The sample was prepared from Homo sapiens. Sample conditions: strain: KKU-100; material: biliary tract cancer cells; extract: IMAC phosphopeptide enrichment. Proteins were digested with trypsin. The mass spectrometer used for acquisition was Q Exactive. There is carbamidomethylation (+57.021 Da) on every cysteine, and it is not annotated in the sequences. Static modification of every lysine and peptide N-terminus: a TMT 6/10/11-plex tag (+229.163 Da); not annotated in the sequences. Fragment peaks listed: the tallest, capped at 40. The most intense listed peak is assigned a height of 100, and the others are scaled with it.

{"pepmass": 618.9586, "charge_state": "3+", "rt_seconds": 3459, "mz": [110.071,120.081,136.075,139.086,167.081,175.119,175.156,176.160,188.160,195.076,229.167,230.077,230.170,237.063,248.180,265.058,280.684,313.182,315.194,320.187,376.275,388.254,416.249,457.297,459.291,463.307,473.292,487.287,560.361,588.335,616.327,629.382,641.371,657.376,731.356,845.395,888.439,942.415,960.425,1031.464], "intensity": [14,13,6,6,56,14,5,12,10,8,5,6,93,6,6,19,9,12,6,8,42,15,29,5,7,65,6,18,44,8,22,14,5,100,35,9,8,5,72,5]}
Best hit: WAEDGGDAPS[+79.9663]PSK (99%)
Modifications: phosphorylation on S10 | Calculated monoisotopic mass: 1853.8603 Da | Precursor mass error: -3.4 ppm | Share of listed intensity explained: 64% | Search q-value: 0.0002 | Protein: Prolyl hydroxylase EGLN2 (EGLN2, Q96KS0) | Position in protein: 121-133
Annotated peaks:
ion	m/z
y1 +K	376.275
y2 +S	463.307
y3 +P	560.361
y3^2+	280.684
b1 +W	416.249
b2 +A	487.287
b3 +E	616.327
b4 +D	731.356
b6 +GG	845.395
b7 +D	960.425
b8 +A	1031.464
y4-98	629.382
y4-98^2+	315.194
b7-18	942.415
a1	388.254
a2	459.291
a3	588.335
internal DGG	230.077
internal PS[+79.9663]-28	237.063
internal PS[+79.9663]	265.058
cleaved tag	230.170